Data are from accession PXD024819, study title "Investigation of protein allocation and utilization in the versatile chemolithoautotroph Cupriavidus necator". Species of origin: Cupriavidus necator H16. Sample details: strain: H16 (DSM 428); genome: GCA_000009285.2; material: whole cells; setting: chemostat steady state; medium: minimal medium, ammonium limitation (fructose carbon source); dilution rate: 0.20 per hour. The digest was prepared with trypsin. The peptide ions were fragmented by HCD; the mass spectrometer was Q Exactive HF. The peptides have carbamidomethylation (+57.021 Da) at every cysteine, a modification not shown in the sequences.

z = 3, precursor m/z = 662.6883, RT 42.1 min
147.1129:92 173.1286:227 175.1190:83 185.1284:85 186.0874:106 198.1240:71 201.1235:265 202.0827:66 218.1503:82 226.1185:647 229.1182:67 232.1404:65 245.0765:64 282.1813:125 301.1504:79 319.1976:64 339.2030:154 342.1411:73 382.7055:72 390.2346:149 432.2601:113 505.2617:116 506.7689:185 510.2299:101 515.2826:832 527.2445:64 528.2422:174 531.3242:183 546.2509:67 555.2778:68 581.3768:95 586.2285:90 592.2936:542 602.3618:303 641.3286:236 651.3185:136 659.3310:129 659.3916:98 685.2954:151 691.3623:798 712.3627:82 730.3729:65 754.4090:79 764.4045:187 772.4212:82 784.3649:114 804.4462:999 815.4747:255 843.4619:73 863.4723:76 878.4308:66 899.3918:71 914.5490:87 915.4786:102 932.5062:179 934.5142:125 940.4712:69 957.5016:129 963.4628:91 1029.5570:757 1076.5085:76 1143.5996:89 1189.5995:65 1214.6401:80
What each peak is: y1 +K (147.11) | y2 +A (218.15) | y3 +T (319.20) | y4 +A (390.23) | y5 +D (505.26) | y6 +S (592.29) | y7 +V (691.36) | y8 +L (804.45) | y9 +Q (932.51) | y10 +P (1029.56) | y10++ (515.28) | y11 +N (1143.60) | y12 +A (1214.64) | b2 +IS (201.12) | b7 (659.33) | b8 +I (772.42) | b9 +A (843.46) | b10 +N (957.50) | y9-NH3 (915.48) | y10-NH3++ (506.77) | b3-H2O (282.18) | b7-H2O (641.33) | b8-H2O (754.41) | b10-NH3 (940.47) | a2 (173.13) | internal AI (185.13) | internal AN (186.09) | internal PQ-CO (198.12) | internal NS (202.08) | internal PQ (226.12) | internal SVN (301.15) | internal PQL (339.20)
Putative peptide: ISVNSSAIANPQLVSDATAK
Est. probability: 0.99
Formula: C84H144N24O31; Monoisotopic mass: 1985.0429 Da; Explained intensity: 69%; Bonds covered: 14 of 19; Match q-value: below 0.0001; Protein match: Imidazole glycerol phosphate synthase subunit HisF (hisF, Q0K693); Species: Cupriavidus necator; Observed mass: 1985.043 Da; Stretches of unproven order: I1-S2, V3-A7
Likely co-fragmented peptide: HSM(ox)DVVVDEENLAVSIGR, charge 3, m/z 662.66; its peaks: y1 (175.12) | y2 (232.14) | y4 (432.26) | y5 (531.32) | b5 (586.23) | y6 (602.36) | b6 (685.30) | b7 (784.36) | b8 (899.39)